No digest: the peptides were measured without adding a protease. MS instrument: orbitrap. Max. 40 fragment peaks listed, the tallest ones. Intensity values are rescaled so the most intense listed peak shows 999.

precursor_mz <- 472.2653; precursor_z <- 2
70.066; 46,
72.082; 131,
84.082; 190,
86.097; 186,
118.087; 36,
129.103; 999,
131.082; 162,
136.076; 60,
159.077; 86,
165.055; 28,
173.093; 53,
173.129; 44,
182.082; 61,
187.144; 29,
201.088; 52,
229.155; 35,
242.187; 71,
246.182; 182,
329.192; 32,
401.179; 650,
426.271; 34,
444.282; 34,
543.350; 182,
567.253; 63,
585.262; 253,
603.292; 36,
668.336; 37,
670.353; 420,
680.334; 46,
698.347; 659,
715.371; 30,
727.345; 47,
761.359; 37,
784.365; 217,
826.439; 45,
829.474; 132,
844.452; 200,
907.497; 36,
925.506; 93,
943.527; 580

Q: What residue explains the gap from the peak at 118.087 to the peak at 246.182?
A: The gap equals 128.095 and corresponds to lysine (K), which has a residue mass of 128.095.

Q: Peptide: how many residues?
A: The peptide has 8 residues.

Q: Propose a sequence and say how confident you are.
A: REDPSLKV (0.99)

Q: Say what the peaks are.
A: b6 = 698.35 | b3 = 401.18 | precursor = 943.53 | a6 = 670.35 | b5 = 585.26 | Imm-K-NH3 = 84.08 | Imm-L/I = 86.10 | y5 = 543.35 | y2 = 246.18 | Imm-V = 72.08 | b5-H2O = 567.25 | Imm-P = 70.07 | b6-H2O = 680.33 | b7 = 826.44 | y1 = 118.09 | y2-NH3 = 229.16 | int. PSLK = 426.27